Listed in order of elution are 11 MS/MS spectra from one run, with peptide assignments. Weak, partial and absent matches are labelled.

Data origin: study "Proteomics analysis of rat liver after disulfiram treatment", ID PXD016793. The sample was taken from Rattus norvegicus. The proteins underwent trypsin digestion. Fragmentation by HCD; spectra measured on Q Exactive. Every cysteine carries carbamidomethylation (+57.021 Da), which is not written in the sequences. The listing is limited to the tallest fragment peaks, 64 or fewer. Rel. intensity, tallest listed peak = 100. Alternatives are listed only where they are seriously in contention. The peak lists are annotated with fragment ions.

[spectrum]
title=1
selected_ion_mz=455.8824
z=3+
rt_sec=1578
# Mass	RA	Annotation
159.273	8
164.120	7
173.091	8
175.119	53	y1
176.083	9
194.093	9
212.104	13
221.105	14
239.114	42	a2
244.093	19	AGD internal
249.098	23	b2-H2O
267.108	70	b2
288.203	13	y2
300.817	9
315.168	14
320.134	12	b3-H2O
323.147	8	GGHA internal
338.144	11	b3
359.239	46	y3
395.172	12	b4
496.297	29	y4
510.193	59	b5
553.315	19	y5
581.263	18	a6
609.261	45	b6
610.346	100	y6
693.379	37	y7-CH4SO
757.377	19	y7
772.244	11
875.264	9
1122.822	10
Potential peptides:
#1 HEAGDVM(ox)GGHAIR | near certain
Precursor error: -0.1 ppm | Species: Rattus norvegicus

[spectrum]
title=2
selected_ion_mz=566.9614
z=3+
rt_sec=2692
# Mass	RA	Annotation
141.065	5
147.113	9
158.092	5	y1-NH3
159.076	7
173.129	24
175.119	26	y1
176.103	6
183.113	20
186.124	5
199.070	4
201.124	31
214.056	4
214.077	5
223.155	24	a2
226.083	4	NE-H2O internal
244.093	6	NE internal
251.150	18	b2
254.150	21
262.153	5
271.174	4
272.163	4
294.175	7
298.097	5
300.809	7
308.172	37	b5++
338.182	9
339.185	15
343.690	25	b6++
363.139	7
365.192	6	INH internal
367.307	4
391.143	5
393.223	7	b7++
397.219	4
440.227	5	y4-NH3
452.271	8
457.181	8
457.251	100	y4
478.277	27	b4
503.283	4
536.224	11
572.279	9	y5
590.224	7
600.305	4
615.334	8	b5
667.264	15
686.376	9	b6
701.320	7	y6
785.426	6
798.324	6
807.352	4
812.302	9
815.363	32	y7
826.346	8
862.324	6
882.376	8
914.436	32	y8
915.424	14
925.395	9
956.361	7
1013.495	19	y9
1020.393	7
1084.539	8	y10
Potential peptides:
#1 HIINHAVVNEDPNAR | near certain
Precursor error: +1.5 ppm | Species: Rattus norvegicus

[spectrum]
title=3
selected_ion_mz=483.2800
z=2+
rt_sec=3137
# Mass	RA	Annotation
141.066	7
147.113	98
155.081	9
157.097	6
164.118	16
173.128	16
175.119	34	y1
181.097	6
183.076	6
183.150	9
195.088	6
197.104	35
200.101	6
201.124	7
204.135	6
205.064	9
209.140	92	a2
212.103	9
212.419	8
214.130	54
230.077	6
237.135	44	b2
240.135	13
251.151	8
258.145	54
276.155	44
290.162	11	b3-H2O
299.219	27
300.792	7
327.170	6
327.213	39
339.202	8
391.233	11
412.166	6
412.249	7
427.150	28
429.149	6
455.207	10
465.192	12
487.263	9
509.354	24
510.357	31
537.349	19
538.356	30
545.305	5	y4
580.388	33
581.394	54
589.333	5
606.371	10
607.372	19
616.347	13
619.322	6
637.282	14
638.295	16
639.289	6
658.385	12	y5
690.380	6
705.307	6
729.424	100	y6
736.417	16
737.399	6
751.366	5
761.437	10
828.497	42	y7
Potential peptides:
#1 HVALQLER | near certain
Precursor error: +0.0 ppm

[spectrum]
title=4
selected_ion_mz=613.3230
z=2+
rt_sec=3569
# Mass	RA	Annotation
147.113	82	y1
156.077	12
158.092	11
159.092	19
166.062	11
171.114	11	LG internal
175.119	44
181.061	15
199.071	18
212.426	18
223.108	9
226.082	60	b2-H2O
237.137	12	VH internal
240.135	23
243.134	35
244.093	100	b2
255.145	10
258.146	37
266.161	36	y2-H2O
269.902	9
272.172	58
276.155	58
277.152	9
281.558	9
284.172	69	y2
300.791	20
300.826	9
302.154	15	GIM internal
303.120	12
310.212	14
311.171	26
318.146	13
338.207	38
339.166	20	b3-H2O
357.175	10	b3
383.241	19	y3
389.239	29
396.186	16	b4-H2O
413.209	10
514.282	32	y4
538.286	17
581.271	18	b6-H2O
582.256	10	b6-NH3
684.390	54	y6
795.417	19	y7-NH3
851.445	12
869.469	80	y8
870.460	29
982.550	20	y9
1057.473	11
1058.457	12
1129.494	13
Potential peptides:
#1 ENLGQGIMVHK | near certain
Precursor error: +2.4 ppm | Species: Rattus norvegicus

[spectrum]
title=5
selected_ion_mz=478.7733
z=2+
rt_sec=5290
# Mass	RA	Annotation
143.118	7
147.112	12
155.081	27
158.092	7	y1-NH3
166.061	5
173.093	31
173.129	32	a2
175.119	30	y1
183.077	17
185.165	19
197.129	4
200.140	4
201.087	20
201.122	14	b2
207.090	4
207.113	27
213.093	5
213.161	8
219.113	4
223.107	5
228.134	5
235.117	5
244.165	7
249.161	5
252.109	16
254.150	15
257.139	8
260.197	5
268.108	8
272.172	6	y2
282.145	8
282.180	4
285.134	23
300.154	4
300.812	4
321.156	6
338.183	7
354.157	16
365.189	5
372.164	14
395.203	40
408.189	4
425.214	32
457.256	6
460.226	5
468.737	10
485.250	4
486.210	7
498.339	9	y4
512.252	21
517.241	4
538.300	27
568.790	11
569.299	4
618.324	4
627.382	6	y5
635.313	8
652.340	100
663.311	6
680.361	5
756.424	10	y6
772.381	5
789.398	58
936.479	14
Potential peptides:
#1 SLEEIIPR | very likely
Precursor error: -1.9 ppm | Species: Rattus norvegicus
Probably mixed in: EAVLSFHNISYR (3+, m/z 479.25): b2 201.087, b3 300.154, y2 338.183, y3 425.214, y4 538.300, y5 652.340, y6 789.398

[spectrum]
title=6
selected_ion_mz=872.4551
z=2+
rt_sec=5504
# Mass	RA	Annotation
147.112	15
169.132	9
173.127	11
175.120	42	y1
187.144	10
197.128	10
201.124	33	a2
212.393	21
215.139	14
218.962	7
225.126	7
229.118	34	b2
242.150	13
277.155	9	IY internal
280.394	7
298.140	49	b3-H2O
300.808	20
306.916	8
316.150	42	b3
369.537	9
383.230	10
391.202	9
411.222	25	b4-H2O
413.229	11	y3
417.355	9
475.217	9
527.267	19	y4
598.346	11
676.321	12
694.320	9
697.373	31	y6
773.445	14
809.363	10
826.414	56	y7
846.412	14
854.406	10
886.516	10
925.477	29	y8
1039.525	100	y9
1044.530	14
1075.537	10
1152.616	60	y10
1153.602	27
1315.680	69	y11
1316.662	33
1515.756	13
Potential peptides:
#1 VESIYLNVEAVNTHR | near certain
Precursor error: +0.3 ppm

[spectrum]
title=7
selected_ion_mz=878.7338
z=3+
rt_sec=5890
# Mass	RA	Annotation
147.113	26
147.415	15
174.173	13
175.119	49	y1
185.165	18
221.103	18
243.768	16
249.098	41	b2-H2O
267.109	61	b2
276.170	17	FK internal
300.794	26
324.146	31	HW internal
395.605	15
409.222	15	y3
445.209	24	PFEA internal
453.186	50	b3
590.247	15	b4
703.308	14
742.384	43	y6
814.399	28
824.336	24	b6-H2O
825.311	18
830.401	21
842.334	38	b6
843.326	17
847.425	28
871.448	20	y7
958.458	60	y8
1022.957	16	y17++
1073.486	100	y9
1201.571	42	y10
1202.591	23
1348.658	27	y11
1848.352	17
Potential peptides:
#1 EHWHHDPFEAFKDSEGYIYAR | near certain
Precursor error: +2.7 ppm

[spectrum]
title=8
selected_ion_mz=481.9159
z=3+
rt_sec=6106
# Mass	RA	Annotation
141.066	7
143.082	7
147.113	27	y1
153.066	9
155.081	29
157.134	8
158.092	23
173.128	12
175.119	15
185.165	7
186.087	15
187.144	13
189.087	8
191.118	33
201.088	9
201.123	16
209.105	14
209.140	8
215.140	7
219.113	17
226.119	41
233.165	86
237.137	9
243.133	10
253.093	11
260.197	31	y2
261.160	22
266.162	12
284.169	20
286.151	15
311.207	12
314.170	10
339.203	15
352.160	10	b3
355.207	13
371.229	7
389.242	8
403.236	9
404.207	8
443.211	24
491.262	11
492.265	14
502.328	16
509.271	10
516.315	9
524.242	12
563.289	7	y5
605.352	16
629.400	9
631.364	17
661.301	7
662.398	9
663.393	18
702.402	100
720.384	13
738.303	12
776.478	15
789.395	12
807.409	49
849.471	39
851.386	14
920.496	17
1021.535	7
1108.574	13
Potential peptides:
#1 VDHIVGM(ox)LMDGLK | very likely
Precursor error: -0.2 ppm | Species: Rattus norvegicus
Probably mixed in: LFAELEIK (2+, m/z 481.78): b2 261.160, y3 389.242, y5 631.364, y6 702.402, y7 849.471

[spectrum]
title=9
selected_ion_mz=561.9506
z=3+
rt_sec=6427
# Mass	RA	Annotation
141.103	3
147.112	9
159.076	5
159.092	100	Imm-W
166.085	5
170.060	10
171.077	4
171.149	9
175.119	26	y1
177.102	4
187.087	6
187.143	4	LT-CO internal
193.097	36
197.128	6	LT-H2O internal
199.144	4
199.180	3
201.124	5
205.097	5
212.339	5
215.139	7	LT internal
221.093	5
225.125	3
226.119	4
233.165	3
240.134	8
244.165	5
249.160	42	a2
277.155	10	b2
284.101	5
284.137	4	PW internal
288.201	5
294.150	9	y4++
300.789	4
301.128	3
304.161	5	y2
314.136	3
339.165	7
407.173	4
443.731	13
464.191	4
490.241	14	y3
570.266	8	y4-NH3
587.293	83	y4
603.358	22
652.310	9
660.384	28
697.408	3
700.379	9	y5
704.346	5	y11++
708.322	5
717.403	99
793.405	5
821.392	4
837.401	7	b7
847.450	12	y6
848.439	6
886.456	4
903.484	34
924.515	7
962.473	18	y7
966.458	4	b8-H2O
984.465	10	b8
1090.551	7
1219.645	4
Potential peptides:
#1 YLTSEKDFLPWER | near certain
Precursor error: -0.3 ppm | Species: Rattus norvegicus
Probably mixed in: GYWGGPAFLR (2+, m/z 562.29): b2 221.093, y2 288.201, b3 407.173, b4 464.191, y5 603.358, y6 660.384, y7 717.403, y8 903.484

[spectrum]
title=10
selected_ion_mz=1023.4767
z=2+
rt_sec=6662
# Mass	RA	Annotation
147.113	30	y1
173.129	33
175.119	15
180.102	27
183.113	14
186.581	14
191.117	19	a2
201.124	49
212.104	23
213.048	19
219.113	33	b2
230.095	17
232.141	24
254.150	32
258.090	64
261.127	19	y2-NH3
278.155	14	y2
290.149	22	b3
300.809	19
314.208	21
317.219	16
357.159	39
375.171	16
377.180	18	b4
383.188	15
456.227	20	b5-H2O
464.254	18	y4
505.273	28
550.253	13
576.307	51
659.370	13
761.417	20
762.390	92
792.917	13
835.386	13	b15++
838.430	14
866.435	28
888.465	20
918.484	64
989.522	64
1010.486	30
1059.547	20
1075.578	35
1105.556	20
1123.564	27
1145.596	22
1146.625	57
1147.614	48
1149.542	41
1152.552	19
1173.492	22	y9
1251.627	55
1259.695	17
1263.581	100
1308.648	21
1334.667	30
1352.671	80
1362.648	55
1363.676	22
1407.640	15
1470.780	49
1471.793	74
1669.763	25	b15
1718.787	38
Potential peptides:
#1 FAASPTGQLYDM(ox)FHSVMK | very likely
Precursor error: +0.1 ppm
Probably mixed in: VTAVETQHGSIQTPCVVNCAGVWASSVGR (3+, m/z 1024.17): y1 175.119, b2 201.124, y2 232.141, y5 505.273, y6 576.307, y7 762.390, b8 866.435, y9 918.484, y10 989.522, b10 1010.486, y11 1149.542, b12 1251.627

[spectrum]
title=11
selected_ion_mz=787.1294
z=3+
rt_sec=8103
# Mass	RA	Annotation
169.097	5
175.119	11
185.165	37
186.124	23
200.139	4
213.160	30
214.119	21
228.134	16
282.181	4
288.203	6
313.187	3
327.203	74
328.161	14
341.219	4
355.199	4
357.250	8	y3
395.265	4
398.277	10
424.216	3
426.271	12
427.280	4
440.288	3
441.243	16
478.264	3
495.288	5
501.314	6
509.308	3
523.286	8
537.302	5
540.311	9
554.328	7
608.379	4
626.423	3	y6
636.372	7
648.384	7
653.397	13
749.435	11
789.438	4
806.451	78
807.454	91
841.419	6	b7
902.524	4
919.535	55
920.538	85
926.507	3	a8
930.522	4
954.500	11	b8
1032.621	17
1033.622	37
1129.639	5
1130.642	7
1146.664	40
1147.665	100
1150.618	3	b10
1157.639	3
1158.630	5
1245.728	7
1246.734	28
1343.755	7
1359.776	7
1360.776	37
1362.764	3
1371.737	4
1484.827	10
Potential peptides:
#1 REAQELNLPVVGSQLVGLVPLK | toss-up